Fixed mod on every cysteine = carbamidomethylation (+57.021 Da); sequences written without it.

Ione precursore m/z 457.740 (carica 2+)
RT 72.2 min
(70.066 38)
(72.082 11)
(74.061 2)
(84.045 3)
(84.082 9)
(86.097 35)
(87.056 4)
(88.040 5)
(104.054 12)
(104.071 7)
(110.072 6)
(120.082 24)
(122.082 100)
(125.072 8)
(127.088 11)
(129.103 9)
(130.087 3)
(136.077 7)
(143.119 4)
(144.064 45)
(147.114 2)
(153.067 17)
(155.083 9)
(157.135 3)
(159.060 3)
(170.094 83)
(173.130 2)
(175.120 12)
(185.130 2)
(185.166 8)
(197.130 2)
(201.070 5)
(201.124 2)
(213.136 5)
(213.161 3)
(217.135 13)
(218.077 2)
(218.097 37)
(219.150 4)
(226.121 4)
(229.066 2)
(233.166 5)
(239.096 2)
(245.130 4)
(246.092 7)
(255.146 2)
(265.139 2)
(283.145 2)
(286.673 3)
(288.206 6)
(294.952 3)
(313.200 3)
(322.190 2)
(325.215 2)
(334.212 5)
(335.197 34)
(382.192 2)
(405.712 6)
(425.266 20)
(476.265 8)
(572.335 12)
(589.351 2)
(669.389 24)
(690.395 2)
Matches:
1. NMPFHIR: 98%
Theoretical neutral mass: 913.4592 Da; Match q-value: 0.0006; From protein: Putative vitellogenin-1 (A0A4D5RGV6)
Peaks accounted for: 175.120 [y1]; 288.206 [y2]; 425.266 [y3]; 572.335 [y4]; 286.673 [y4^2]; 669.389 [y5]; 335.197 [y5^2]; 246.092 [b2]; 229.066 [b2-NH3]; 87.056 [a1]; 218.097 [a2]; 382.192 [internal-PFH]; 70.066 [immonium P]; 86.097 [immonium L/I]; 104.054 [immonium M]; 110.072 [immonium H]; 120.082 [immonium F]

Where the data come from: The study's record names Ixodes scapularis and Oryctolagus cuniculus. Experimental condition: extract: urea protein extract, trypsin digest. The peptides come from proteins digested with trypsin. Acquisition was done on Q Exactive HF.